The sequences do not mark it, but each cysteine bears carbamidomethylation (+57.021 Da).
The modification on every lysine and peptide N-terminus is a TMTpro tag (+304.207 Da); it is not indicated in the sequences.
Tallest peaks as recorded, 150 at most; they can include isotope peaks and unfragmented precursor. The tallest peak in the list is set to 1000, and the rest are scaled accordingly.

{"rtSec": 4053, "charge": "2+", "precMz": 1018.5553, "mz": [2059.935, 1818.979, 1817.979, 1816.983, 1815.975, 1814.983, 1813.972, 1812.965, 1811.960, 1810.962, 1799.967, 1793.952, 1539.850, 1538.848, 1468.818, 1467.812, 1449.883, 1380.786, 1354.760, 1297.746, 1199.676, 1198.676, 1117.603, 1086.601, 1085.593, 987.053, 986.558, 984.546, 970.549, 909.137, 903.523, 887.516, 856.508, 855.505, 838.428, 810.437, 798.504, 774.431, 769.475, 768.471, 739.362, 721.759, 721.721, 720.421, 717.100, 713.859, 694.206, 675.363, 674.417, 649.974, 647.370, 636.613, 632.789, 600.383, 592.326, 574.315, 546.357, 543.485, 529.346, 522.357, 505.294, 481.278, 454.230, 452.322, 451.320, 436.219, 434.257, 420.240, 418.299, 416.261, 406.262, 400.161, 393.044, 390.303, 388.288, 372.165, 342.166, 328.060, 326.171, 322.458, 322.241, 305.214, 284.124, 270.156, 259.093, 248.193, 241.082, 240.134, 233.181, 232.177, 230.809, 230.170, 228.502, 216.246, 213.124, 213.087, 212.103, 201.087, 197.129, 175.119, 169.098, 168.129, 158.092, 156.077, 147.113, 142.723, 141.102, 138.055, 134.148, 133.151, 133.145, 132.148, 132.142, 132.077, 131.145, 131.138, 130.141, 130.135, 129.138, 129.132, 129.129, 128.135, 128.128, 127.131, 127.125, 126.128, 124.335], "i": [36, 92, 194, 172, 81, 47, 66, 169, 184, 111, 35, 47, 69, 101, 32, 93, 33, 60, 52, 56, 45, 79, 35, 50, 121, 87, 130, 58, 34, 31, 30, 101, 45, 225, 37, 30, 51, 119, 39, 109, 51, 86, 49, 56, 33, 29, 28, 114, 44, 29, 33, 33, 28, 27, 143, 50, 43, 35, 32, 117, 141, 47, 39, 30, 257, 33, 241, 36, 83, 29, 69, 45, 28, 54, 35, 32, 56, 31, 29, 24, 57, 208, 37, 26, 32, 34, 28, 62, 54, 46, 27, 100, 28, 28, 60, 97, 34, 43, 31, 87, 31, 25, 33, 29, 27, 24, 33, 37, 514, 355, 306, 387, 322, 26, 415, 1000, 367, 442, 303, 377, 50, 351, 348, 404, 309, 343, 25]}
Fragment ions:
131.138: reporter
134.148: reporter
130.135: reporter
131.145: reporter
127.131: reporter
132.148: reporter
129.132: reporter
130.141: reporter
133.151: reporter
128.135: reporter
128.128: reporter
126.128: reporter
132.142: reporter
127.125: reporter
133.145: reporter
129.138: reporter
434.257: b1
855.505: y8
305.214: tag ion
592.326: b3
505.294: b2
986.558: p-CH4SO 2+
1085.593: y10
774.431: b5-CH4SO
675.363: b4-CH4SO
768.471: y7
1538.848: y15-CH4SO
887.516: b6-CH4SO
1467.812: y14-CH4SO
987.053: p-CH4SO 2+ isotope
175.119: y1
1198.676: y11
1539.850: y15-CH4SO isotope
406.262: a1
240.134: PAA internal
1380.786: y13-CH4SO
984.546: y9
1297.746: y12
739.362: b4
574.315: b3-H2O
1086.601: y10 isotope
129.129: reporter
481.278: PAALQ internal
856.508: y8 isotope
1199.676: y11 isotope
769.475: y7 isotope
838.428: b5
1117.603: b8-CH4SO
158.092: y1-NH3
529.346: y4
1468.818: y14-CH4SO isotope
810.437: a5
416.261: y3
600.383: y5
ID: EASM[+15.9949]VITESPAALQLR
Confidence: 0.99
Alternatives: none close
Elemental formula: C81[13C]7H151N21[15N]2O29S
Mass error: +0.8 ppm
Intensity explained: 71%
Backbone bonds with an ion: 13 of 15
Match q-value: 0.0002
Source protein: RCG45489, isoform CRA_a (Stom, F7EZ18)
Organism: Rattus norvegicus
Observed mass: 2035.096 Da

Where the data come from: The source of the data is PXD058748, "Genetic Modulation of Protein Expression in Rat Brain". The analysed material came from Rattus norvegicus. Experimental condition: material: whole brain. Protein cleavage by trypsin. Note that the data were acquired on Orbitrap Fusion with HCD fragmentation.